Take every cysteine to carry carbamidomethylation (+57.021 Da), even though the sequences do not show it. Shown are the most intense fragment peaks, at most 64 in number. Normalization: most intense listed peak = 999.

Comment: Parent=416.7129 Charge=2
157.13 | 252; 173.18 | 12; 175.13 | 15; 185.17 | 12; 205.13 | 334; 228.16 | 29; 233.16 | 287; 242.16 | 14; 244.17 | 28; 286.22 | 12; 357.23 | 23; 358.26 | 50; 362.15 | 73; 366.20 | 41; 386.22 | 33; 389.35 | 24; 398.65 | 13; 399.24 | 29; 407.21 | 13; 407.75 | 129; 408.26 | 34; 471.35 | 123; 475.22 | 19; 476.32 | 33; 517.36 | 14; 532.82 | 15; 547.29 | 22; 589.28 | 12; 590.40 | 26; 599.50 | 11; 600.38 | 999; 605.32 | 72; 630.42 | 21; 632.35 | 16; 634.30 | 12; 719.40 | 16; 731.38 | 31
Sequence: TMEINPK
How sure: 0.99
Modifications: none | Formula: C35H61N9O12S | Share of listed intensity explained: 74% | Bond coverage: 5 of 6 | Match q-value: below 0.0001 | Observed mass: 831.411 Da | Order taken from the database: P6-K7
Fragment assignments:
157.13 | 252 "?"; 173.18 | 12 "?"; 175.13 | 15 "?"; 185.17 | 12 "?"; 205.13 | 334 "a2"; 228.16 | 29 "?"; 233.16 | 287 "b2"; 242.16 | 14 "?"; 244.17 | 28 "y2"; 286.22 | 12 "?"; 357.23 | 23 "y6-H2O++"; 358.26 | 50 "y3"; 362.15 | 73 "b3"; 366.20 | 41 "y6++"; 386.22 | 33 "?"; 389.35 | 24 "?"; 398.65 | 13 "?"; 399.24 | 29 "?"; 407.21 | 13 "?"; 407.75 | 129 "precursor-H2O++"; 408.26 | 34 "?"; 471.35 | 123 "y4"; 475.22 | 19 "b4"; 476.32 | 33 "?"; 517.36 | 14 "?"; 532.82 | 15 "?"; 547.29 | 22 "?"; 589.28 | 12 "b5"; 590.40 | 26 "?"; 599.50 | 11 "?"; 600.38 | 999 "y5"; 605.32 | 72 "?"; 630.42 | 21 "?"; 632.35 | 16 "?"; 634.30 | 12 "?"; 719.40 | 16 "?"; 731.38 | 31 "y6"

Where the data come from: Organism(s): Prymnesium parvum. Bottom-up label-free proteomics of the haptophyte alga Prymnesium parvum strain 12B1, aimed at finding tryptic peptides that confirm expression of the putative giant PKZILLA polyketide synthase proteins. One cell pellet was digested and injected three times as technical replicates. Conditions of this sample: strain: 12B1; material: lyophilized cell pellet; extract: tryptic peptides (urea/SDS lysate). The digestion used trypsin. Spectra from Orbitrap Fusion, fragmentation method CID. Fragment tolerance: 0.5 m/z.